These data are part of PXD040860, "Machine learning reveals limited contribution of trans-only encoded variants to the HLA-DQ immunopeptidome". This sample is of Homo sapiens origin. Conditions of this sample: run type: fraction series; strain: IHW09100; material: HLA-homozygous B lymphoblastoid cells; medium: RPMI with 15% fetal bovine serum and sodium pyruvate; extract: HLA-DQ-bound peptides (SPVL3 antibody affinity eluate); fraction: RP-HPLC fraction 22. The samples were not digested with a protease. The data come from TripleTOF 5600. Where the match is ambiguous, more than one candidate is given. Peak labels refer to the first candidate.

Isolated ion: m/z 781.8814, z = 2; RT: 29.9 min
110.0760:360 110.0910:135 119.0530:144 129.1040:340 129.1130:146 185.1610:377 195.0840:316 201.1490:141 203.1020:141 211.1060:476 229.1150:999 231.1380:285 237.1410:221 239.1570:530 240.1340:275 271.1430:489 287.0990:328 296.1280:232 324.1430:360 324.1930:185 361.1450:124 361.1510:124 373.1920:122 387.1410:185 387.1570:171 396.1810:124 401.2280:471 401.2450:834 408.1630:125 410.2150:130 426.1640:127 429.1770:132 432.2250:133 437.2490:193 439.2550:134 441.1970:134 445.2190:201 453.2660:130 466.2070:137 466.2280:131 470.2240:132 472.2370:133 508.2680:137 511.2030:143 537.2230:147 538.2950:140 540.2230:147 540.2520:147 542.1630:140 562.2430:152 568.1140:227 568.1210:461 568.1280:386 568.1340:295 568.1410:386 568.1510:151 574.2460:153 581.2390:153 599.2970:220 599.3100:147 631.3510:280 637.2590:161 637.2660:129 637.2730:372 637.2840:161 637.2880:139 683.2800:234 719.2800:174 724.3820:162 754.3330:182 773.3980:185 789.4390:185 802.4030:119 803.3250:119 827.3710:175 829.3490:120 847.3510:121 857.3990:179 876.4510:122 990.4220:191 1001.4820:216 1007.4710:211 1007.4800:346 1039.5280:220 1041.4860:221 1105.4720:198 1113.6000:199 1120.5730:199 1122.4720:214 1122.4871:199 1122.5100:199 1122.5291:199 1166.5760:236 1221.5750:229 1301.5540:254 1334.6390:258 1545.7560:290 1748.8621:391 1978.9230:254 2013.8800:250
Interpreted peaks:
- 296.1280: y2 +YN
- 637.2730: y5 +HGF
- 1007.4710: y9
- 1122.4871: y10 +D
- 1221.5750: y11 +V
- 1334.6390: y12 +I
- 229.1150: b2 +EV
- 1120.5730: b11
- 426.1640: y3-NH3
- 990.4220: y9-NH3
- 1105.4720: y10-NH3
- 211.1060: b2-H2O
- 324.1930: b3-H2O
- 538.2950: b5-H2O
- 773.3980: parent-NH3²⁺
Best match: EVIVDGDVVHGFYN
Conf.: confident, 99%
Other contenders: none found
Modifications: none
Chemical formula: C71H103N17O23
Stretches of unproven order: E1-V2, G6-V9, H10-G11, Y13-N14